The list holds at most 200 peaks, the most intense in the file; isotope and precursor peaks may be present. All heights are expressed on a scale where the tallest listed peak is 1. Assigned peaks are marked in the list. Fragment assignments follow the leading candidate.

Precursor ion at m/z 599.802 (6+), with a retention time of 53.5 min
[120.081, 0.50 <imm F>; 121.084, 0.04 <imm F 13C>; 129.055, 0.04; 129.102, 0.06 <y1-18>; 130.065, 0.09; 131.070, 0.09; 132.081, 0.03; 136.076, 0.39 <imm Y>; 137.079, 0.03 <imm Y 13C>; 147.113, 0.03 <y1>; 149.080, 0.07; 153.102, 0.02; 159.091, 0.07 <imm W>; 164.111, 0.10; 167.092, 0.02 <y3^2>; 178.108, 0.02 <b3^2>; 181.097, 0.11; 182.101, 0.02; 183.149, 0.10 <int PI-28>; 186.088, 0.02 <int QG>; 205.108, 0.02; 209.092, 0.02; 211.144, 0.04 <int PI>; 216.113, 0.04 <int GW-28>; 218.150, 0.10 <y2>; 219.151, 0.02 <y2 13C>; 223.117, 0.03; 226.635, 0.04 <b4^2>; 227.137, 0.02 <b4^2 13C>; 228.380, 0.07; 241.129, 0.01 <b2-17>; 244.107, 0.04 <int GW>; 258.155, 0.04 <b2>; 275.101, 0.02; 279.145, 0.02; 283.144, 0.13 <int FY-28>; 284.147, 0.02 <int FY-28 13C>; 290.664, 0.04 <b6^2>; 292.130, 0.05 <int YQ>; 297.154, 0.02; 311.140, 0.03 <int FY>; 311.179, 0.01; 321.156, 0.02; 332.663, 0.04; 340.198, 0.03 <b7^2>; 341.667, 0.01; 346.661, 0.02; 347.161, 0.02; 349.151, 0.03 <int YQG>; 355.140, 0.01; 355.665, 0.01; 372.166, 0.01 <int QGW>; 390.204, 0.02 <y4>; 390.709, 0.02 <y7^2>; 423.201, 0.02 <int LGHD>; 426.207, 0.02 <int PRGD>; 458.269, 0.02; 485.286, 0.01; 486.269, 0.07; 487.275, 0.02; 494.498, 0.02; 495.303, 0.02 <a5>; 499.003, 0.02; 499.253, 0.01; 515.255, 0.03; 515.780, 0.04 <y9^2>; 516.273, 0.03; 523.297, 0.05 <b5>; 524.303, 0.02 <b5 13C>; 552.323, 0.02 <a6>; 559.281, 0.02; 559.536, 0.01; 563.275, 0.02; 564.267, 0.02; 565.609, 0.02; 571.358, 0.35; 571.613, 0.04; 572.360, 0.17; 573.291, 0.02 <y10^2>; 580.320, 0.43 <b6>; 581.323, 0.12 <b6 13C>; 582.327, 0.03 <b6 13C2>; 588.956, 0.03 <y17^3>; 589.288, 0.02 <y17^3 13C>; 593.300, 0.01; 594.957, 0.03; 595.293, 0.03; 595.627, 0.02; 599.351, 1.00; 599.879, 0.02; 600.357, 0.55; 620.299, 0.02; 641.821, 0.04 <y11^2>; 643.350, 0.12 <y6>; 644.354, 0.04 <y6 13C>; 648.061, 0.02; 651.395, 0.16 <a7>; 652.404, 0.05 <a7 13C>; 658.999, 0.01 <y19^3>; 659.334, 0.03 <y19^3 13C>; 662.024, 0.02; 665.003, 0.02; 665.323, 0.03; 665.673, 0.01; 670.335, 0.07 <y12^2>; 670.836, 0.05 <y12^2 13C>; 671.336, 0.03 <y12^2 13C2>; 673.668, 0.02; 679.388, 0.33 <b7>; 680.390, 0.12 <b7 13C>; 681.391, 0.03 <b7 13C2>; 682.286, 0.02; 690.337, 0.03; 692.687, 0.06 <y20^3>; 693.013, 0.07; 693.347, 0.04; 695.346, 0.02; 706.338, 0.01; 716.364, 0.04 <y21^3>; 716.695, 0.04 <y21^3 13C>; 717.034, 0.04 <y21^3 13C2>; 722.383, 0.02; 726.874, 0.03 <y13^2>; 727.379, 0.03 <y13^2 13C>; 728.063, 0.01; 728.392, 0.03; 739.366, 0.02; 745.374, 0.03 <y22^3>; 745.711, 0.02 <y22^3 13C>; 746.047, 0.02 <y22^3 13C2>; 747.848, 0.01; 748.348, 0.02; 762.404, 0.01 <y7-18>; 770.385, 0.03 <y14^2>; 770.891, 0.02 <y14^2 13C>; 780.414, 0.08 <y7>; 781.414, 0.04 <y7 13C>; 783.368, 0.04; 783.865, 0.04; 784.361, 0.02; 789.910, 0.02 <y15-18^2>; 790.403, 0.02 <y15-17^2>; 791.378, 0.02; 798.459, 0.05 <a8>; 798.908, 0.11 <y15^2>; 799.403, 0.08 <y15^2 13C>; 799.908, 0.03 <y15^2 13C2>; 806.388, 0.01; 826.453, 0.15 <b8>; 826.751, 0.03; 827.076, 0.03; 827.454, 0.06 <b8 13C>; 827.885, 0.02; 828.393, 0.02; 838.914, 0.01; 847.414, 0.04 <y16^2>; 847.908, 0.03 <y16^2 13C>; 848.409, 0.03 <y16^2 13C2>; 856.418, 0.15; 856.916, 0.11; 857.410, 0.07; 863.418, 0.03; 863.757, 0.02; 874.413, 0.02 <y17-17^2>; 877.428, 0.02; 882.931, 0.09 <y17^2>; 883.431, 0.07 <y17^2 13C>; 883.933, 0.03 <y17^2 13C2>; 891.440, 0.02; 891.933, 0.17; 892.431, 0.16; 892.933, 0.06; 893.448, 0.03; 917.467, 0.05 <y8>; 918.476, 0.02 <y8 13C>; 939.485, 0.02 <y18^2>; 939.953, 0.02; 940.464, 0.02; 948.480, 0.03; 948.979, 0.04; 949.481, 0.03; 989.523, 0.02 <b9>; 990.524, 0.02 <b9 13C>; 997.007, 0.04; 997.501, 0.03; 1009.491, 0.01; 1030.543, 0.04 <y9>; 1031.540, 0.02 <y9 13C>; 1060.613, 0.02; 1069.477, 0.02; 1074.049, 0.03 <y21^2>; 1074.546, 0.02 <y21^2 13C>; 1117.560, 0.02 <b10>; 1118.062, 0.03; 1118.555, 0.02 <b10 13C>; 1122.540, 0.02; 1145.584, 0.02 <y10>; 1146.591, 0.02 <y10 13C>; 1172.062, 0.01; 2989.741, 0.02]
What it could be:
1) RTPPAGVFYQGWSATPIAN[Ammonia-loss]GSLGHDIHHPRGDAK: 0.75
Observed mass: 3592.768 Da

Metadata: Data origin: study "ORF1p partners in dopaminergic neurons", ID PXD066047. Experimental condition: material: differentiated dopaminergic neurons. Protein cleavage by trypsin. Precursors were fragmented using HCD; instrument: Orbitrap Exploris 480.